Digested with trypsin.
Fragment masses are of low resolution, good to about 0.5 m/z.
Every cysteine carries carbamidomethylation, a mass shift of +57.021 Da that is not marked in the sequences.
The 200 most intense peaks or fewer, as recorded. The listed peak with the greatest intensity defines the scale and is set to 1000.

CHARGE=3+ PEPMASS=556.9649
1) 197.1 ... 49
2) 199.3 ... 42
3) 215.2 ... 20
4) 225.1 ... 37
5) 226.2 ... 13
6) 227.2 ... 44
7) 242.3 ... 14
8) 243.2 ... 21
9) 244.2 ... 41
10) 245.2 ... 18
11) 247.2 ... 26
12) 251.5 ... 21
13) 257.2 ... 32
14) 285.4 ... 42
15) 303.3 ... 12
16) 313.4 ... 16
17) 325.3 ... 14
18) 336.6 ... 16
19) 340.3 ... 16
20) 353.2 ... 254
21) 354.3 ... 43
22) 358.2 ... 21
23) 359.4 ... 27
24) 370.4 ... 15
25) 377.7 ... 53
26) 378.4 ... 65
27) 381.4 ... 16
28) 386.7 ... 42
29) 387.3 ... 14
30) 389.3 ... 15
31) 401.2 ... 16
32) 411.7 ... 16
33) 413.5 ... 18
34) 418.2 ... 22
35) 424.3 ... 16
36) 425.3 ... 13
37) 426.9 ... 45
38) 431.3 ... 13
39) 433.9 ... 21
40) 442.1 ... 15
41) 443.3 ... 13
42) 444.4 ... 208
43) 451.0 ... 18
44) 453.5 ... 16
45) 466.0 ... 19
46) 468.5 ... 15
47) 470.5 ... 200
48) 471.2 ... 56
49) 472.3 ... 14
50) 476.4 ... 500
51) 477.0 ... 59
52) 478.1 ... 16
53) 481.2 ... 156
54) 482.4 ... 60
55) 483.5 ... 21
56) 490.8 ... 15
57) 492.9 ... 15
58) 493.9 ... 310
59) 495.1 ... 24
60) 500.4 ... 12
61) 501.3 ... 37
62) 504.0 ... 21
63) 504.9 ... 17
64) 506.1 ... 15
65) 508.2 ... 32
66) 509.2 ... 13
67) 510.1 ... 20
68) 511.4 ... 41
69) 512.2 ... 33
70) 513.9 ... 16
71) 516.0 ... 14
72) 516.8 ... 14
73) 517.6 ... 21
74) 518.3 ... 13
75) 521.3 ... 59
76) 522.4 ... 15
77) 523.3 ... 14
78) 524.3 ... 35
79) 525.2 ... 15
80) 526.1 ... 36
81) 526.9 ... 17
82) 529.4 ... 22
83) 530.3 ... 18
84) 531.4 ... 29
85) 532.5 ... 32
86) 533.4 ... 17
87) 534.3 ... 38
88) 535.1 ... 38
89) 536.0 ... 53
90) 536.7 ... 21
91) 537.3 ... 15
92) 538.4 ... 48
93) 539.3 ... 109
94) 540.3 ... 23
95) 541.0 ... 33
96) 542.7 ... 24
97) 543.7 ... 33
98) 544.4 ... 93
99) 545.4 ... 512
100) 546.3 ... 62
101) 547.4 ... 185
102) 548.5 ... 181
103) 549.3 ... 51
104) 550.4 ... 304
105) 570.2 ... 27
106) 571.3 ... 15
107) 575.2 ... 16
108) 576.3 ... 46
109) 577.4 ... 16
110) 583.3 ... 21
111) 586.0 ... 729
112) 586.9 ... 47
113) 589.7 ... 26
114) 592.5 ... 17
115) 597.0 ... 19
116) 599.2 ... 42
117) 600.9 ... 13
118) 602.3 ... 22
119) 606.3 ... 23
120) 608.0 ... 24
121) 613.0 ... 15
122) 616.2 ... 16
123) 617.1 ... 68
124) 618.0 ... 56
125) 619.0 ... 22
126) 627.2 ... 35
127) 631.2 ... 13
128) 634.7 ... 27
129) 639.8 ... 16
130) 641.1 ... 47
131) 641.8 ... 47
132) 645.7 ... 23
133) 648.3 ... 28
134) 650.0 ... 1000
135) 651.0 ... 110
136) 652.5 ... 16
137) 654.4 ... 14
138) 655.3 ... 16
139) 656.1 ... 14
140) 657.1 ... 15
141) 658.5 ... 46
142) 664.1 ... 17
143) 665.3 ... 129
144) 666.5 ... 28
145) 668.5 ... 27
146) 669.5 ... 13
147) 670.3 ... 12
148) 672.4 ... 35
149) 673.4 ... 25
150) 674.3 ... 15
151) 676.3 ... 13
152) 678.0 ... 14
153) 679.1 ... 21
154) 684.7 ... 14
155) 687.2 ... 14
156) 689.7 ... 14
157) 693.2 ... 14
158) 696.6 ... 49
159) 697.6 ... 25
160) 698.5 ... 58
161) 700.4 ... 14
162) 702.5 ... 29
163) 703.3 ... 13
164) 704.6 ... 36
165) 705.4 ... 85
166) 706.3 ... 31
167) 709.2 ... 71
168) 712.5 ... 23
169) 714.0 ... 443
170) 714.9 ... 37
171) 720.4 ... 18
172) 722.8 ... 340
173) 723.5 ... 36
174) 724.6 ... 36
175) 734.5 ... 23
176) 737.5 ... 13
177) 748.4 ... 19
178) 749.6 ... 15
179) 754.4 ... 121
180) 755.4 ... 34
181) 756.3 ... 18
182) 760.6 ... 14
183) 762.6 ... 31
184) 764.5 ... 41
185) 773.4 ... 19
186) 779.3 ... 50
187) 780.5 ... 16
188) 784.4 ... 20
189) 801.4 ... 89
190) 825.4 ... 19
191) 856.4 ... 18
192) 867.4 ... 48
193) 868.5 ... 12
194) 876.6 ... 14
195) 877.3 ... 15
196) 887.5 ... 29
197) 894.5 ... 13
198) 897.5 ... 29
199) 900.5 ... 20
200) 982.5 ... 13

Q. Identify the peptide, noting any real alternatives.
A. EIQQALVDVGDKEPK (confidence 99%)

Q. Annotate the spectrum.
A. 650.0 y12++; 586.0 y11++; 476.4 y13+++; 714.0 y13++; 493.9 y9++; 550.4 y10++; 353.2 b3-H2O; 444.4 y8++; 481.2 b4-H2O; 665.3 b6-H2O; 754.4 y7-H2O or a7; 482.4 b4-H2O iso1; 354.3 b3-H2O iso1; 244.2 y2; 501.3 y4; 887.5 y8; 897.5 b8; 666.5 b6-H2O iso1; 570.2 b5; 243.2 b2